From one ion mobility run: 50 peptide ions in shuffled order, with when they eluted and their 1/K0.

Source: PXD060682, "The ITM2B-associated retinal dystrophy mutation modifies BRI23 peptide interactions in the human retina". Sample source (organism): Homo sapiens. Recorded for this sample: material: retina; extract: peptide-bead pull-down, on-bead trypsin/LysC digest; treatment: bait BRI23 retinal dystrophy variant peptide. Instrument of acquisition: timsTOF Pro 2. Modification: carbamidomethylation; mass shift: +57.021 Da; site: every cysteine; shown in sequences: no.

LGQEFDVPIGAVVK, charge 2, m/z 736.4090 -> 1/K0 1.023, RT 35.0 min
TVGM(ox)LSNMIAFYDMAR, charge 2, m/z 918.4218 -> 1/K0 1.160, RT 41.5 min
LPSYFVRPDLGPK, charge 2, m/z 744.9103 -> 1/K0 1.060, RT 29.7 min
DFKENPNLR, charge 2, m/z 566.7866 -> 1/K0 0.895, RT 11.4 min
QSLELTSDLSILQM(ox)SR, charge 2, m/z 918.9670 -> 1/K0 1.160, RT 40.0 min
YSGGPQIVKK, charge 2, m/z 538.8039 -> 1/K0 0.865, RT 8.7 min
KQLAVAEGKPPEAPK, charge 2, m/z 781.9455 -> 1/K0 1.050, RT 10.2 min
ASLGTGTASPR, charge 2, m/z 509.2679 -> 1/K0 0.852, RT 10.1 min
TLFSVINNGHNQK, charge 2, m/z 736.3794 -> 1/K0 1.091, RT 22.6 min
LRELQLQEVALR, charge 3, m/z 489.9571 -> 1/K0 0.812, RT 28.2 min
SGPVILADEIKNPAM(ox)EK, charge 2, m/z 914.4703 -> 1/K0 1.195, RT 29.0 min
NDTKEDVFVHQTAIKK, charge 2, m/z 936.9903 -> 1/K0 1.179, RT 12.2 min
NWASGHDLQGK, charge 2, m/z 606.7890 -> 1/K0 0.944, RT 10.9 min
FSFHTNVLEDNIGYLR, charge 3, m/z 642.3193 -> 1/K0 0.869, RT 35.7 min
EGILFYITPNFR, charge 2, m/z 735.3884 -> 1/K0 1.005, RT 42.0 min
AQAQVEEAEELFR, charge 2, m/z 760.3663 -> 1/K0 1.028, RT 32.2 min
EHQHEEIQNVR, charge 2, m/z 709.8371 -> 1/K0 0.980, RT 6.4 min
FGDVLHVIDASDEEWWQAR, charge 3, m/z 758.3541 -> 1/K0 0.926, RT 40.3 min
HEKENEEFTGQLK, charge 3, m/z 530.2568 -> 1/K0 0.819, RT 10.6 min
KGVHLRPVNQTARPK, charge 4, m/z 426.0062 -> 1/K0 0.751, RT 6.4 min
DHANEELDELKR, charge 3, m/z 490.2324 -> 1/K0 0.782, RT 13.3 min
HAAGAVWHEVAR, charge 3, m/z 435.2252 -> 1/K0 0.776, RT 12.0 min
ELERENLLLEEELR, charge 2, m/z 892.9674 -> 1/K0 1.148, RT 31.3 min
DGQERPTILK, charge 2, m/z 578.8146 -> 1/K0 0.904, RT 12.1 min
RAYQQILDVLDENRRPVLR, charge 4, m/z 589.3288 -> 1/K0 0.877, RT 32.1 min
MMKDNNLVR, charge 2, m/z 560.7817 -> 1/K0 0.899, RT 9.6 min
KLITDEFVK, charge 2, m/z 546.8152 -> 1/K0 0.887, RT 21.3 min
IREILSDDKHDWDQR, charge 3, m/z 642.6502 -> 1/K0 0.885, RT 15.7 min
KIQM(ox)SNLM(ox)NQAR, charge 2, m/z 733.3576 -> 1/K0 1.008, RT 11.5 min
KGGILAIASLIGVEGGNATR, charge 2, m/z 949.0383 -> 1/K0 1.181, RT 40.9 min
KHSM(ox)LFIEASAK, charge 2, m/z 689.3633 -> 1/K0 0.988, RT 13.3 min
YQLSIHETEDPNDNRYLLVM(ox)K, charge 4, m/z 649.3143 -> 1/K0 0.942, RT 31.0 min
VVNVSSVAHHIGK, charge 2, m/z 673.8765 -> 1/K0 1.020, RT 15.1 min
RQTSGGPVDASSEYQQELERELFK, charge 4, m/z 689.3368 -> 1/K0 0.953, RT 34.0 min
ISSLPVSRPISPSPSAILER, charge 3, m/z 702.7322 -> 1/K0 0.910, RT 31.4 min
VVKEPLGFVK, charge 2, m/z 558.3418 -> 1/K0 0.926, RT 20.1 min
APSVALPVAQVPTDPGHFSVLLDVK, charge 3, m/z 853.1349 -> 1/K0 1.026, RT 41.5 min
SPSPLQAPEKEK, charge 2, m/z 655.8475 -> 1/K0 0.978, RT 7.6 min
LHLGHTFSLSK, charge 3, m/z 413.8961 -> 1/K0 0.754, RT 19.4 min
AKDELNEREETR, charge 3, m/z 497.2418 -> 1/K0 0.763, RT 5.6 min
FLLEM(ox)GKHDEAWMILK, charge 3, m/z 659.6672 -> 1/K0 0.917, RT 37.4 min
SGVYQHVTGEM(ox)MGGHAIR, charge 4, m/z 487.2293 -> 1/K0 0.845, RT 20.0 min
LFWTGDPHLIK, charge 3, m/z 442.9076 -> 1/K0 0.761, RT 32.3 min
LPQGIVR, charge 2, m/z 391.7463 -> 1/K0 0.758, RT 15.0 min
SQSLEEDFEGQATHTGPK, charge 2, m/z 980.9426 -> 1/K0 1.210, RT 20.9 min
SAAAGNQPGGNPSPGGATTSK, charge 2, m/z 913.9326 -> 1/K0 1.103, RT 7.0 min
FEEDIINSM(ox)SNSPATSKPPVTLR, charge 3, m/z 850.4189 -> 1/K0 0.980, RT 31.8 min
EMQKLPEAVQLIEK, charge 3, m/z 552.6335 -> 1/K0 0.894, RT 31.1 min
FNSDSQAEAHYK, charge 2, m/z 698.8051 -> 1/K0 0.988, RT 8.0 min
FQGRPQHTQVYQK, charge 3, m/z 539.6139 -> 1/K0 0.818, RT 6.9 min